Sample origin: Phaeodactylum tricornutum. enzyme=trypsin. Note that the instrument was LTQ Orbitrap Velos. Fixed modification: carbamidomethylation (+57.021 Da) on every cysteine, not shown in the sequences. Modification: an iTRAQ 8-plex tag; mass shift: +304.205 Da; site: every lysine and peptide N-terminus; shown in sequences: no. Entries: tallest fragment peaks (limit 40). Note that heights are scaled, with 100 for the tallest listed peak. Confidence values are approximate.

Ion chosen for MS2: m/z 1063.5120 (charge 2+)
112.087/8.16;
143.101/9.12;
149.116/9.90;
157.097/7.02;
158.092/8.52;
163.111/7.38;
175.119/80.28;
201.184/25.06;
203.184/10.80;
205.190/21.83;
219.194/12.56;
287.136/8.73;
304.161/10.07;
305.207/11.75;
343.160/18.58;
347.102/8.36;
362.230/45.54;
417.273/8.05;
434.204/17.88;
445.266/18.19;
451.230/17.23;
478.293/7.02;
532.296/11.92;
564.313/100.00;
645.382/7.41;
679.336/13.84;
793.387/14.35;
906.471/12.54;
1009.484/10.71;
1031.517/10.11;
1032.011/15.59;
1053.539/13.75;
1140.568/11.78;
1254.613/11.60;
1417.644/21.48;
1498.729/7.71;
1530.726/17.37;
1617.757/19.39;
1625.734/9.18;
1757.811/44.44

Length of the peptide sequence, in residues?
15 amino acid residues.

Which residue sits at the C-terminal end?
R (arginine).

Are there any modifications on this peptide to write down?
Yes, report oxidation on M2 and dioxidation on M5.

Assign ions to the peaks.
y1 175.119
y2 304.161
y3 451.230
y4 564.313
y5 679.336
y6 793.387
y7 906.471
y8 1053.539
y9 1140.568
y10 1254.613
y11 1417.644
y12 1530.726
y13 1617.757
b1 362.230
y1-NH3 158.092
y2-NH3 287.136
y3-NH3 434.204
prec-CH4SO^2 1031.517
int. IND 343.160
immonium R-NH3 112.087
prec-CH4SO^2 iso1 1032.011

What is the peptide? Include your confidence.
GM(ox)SIM(diox)NSFINDIFER [fairly high]

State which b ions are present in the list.
b1.

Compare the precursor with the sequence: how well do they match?
Using the theoretical m/z of 1063.5136, one obtains an error of -1.5 ppm.

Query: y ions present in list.
y1, y2, y3, y4, y5, y6, y7, y8, y9, y10, y11, y12 and y13.